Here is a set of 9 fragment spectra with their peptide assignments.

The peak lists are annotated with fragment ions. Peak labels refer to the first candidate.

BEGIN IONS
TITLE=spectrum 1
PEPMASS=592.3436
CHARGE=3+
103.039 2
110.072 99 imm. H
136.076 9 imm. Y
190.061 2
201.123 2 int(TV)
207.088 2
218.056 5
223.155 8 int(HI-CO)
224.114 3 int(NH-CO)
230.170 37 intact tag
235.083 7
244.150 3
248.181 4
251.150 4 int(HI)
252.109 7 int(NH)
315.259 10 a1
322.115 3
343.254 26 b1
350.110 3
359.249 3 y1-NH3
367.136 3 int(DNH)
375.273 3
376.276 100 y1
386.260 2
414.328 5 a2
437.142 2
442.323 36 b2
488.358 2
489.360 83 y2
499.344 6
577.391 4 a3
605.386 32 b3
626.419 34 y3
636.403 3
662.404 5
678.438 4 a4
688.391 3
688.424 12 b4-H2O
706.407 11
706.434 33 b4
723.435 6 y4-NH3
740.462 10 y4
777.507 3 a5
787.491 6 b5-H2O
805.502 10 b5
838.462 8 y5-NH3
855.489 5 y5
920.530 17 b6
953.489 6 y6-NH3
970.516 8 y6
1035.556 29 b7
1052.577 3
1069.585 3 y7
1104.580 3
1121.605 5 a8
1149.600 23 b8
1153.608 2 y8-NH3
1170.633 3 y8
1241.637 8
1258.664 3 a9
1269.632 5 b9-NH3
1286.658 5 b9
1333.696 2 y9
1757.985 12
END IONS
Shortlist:
1) [TMT6plex]-LVYTVDDNHIK[TMT6plex]	firm
Monoisotopic mass: 1774.0031 Da
Explained intensity: 88%

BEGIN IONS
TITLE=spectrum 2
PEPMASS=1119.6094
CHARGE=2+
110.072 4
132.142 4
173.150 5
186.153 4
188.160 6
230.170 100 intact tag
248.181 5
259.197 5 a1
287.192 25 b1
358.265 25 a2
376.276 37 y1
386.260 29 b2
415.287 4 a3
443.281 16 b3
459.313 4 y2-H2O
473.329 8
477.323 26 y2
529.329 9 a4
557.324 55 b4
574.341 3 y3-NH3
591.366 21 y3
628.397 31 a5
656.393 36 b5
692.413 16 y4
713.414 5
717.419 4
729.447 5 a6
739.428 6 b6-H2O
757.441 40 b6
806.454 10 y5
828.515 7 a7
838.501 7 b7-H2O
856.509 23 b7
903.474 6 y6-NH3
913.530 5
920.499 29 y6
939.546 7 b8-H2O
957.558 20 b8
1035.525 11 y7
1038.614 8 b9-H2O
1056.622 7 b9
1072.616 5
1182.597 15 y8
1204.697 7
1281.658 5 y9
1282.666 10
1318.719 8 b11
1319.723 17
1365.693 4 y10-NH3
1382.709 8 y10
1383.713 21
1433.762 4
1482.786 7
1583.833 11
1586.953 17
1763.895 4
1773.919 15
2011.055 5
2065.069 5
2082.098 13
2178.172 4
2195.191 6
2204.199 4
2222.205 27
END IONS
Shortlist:
1) [TMT6plex]-GVGNVTVTVFDNNTNTK[TMT6plex]	firm
Monoisotopic mass: 2237.2058 Da
Explained intensity: 75%

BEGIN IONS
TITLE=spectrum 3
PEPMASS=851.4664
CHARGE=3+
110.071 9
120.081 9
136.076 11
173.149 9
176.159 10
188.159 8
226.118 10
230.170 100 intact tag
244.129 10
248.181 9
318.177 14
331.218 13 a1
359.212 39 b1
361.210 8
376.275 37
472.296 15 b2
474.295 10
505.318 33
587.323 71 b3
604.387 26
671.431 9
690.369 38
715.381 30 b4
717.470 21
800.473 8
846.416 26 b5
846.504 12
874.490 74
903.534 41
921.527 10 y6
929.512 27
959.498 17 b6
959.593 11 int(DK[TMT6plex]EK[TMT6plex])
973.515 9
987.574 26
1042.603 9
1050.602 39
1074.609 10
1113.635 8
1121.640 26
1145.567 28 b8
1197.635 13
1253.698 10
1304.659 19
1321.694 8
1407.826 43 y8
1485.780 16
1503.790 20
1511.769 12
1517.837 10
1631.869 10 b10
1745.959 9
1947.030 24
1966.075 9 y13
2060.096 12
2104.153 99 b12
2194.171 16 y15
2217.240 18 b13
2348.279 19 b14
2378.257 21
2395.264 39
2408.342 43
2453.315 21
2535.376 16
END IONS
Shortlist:
1) [TMT6plex]-EIDQMIADK[TMT6plex]EK[TMT6plex]DIMSV	firm
Monoisotopic mass: 2551.3846 Da
Explained intensity: 40%

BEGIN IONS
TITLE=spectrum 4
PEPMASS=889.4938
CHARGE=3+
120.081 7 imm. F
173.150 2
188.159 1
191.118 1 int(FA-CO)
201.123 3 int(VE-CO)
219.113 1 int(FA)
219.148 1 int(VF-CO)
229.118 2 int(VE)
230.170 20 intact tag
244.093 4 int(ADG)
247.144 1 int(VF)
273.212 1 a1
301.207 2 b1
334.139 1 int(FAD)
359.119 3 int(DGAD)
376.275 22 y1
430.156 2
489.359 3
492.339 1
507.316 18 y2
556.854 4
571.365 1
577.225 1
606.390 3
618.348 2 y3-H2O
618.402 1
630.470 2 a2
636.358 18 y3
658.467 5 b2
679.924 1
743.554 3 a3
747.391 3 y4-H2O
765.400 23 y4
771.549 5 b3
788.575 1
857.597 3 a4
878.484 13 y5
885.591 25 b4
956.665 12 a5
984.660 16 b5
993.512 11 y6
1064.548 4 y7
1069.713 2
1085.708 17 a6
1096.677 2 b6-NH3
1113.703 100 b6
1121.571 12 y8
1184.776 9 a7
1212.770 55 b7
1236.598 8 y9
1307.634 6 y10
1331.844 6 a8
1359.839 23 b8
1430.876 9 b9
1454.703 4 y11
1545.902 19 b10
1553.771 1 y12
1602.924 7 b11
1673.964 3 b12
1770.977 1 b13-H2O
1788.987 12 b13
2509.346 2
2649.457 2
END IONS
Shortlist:
1) [TMT6plex]-AK[TMT6plex]LNVEVFADGADIEEMK[TMT6plex]	firm
Monoisotopic mass: 2665.4605 Da
Explained intensity: 95%

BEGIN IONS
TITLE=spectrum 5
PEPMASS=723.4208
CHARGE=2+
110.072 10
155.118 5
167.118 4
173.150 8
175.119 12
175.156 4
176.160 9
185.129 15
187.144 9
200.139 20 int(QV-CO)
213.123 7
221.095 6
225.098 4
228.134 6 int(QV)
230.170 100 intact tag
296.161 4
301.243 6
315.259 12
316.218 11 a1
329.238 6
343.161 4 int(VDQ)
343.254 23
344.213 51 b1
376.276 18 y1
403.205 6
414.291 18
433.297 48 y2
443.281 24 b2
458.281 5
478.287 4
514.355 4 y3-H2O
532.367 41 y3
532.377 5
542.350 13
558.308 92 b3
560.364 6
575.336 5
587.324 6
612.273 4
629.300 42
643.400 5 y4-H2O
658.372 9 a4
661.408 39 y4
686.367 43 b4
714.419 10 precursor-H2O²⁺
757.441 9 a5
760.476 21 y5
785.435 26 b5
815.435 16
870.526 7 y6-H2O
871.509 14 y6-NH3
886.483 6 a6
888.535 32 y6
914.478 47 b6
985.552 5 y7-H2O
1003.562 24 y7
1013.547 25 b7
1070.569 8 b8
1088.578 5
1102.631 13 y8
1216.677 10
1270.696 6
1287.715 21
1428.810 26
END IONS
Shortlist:
1) [TMT6plex]-NVDQVEVGK[TMT6plex]	firm
Monoisotopic mass: 1444.8291 Da
Explained intensity: 69%

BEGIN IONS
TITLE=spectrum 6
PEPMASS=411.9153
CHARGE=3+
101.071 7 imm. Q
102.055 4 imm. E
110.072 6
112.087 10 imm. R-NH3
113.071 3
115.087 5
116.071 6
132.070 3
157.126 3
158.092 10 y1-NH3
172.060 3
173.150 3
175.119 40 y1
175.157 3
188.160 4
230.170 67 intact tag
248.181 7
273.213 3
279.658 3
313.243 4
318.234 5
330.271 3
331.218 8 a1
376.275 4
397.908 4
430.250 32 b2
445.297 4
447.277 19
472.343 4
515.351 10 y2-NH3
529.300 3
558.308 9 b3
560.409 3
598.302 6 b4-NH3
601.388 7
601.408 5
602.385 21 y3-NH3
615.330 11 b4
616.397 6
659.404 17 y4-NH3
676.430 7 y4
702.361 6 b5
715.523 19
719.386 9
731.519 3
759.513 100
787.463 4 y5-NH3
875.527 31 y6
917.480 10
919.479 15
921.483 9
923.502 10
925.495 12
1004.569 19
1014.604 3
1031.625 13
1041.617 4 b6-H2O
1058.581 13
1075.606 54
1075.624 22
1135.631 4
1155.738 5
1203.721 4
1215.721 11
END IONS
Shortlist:
1) [TMT6plex]-EAQGSK[TMT6plex]R	firm
Monoisotopic mass: 1232.7243 Da
Explained intensity: 40%

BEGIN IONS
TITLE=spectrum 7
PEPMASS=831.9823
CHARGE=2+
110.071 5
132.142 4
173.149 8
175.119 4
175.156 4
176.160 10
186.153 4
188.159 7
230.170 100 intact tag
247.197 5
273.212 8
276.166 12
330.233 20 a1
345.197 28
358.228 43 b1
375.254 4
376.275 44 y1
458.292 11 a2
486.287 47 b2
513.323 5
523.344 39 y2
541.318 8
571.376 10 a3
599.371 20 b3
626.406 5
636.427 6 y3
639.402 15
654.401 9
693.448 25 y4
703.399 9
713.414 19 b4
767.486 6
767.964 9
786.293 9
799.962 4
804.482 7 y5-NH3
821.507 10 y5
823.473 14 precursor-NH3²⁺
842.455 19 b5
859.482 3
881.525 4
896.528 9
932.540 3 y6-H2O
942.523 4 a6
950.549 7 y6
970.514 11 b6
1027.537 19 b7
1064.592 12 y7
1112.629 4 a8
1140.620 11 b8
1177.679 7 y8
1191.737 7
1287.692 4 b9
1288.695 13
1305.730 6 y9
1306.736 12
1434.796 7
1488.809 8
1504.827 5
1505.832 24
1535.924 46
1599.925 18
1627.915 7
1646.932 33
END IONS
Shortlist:
1) [TMT6plex]-QQLNEQGIFK[TMT6plex]	firm
Monoisotopic mass: 1661.9507 Da
Explained intensity: 58%

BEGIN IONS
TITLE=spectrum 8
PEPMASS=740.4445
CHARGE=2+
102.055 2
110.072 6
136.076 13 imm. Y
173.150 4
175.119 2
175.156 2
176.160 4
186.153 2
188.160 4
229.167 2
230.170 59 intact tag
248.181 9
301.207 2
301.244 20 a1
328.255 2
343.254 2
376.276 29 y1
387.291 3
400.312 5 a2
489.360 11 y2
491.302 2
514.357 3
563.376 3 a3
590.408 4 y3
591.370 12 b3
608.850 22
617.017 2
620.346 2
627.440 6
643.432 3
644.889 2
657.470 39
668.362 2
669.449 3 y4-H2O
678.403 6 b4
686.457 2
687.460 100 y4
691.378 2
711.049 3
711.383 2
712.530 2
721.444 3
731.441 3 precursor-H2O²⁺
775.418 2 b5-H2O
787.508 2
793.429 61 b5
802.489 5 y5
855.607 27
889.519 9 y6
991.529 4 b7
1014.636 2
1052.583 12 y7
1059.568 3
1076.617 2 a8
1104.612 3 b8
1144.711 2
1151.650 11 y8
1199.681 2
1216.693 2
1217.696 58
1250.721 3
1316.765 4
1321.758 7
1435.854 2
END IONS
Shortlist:
1) [TMT6plex]-VVYSDPTLK[TMT6plex]	firm
Monoisotopic mass: 1478.8750 Da
Explained intensity: 60%

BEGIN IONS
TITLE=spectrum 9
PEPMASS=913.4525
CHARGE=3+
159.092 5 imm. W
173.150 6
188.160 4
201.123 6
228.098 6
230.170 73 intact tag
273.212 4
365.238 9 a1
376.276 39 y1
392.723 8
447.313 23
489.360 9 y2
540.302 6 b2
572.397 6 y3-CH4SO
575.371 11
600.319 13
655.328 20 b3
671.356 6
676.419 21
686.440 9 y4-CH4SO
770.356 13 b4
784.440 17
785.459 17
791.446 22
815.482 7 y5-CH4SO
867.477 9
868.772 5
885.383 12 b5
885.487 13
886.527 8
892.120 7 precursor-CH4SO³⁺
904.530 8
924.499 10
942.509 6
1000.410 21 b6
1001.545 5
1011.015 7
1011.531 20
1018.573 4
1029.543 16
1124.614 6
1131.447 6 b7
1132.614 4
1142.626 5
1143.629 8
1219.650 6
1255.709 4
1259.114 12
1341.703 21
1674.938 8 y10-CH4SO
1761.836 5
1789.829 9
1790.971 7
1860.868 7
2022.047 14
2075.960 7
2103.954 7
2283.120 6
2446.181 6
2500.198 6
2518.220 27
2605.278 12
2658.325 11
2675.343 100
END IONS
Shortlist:
1) [TMT6plex]-YFDDDDMWNK[TMT6plex]AENM[Oxidation]LK[TMT6plex]	good
Monoisotopic mass: 2737.3336 Da
Explained intensity: 31%

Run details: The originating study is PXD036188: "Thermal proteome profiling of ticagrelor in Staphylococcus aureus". The sample material stems from Staphylococcus aureus. Two-dimensional thermal proteome profiling (temperature and ticagrelor concentration) was used to find proteins whose stability or abundance changes when Staphylococcus aureus lysate or live cells are exposed to the antiplatelet drug ticagrelor. This was part of a study of drug combinations in Gram-positive bacteria, where ticagrelor synergised with cationic antibiotics. The proteins were cleaved with trypsin. The instrument was Q Exactive.